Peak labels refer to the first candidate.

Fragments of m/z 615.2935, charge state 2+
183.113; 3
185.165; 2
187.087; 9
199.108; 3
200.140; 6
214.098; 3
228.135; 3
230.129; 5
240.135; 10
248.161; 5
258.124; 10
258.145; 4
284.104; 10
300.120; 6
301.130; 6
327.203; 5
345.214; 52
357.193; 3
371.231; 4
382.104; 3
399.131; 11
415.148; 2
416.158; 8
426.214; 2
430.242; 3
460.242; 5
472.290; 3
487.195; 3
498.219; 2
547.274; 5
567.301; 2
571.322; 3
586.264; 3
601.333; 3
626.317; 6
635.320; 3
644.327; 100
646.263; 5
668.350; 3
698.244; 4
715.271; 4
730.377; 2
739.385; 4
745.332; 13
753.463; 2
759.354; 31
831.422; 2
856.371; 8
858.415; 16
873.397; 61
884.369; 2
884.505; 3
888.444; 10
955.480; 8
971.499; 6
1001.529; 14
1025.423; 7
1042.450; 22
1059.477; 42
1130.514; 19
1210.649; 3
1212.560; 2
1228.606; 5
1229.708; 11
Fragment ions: 248.161 (y2 +TK), 345.214 (y3 +P), 460.242 (y4 +D), 547.274 (y5 +S), 644.327 (y6 +P), 759.354 (y7 +D), 873.397 (y8 +N), 1059.477 (y9 +W), 1130.514 (y10 +A), 357.193 (b3 +VAW), 586.264 (b5 +ND), 327.203 (y3-H2O), 626.317 (y6-H2O), 856.371 (y8-NH3), 1042.450 (y9-NH3), 199.108 (int. PT), 230.129 (int. AW-CO), 258.124 (int. AW), 300.120 (int. DPS), 301.130 (int. WN), 415.148 (int. DPSD), 416.158 (int. WND), 487.195 (int. AWND), 498.219 (int. PSDPT)
Best candidate: VAWNDPSDPTK [0.99]
Elemental formula: C54H80N14O19
Theoretical neutral mass: 1228.5724 Da
Precursor mass error: +0.0 ppm
Backbone bonds with an ion: 9 of 10
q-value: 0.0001
Source protein: Acetyl-CoA carboxylase, mitochondrial (HFA1, P32874)
Neutral mass: 1228.572 Da

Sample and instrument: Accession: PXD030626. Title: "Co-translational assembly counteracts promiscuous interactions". The sample material stems from Saccharomyces cerevisiae. Experimental condition: material: affinity pull-down eluate. Protease: trypsin. Mass spectrometer: Orbitrap Fusion Lumos. Fragment peaks have been charge-reduced to 1+ wherever their charge could be determined.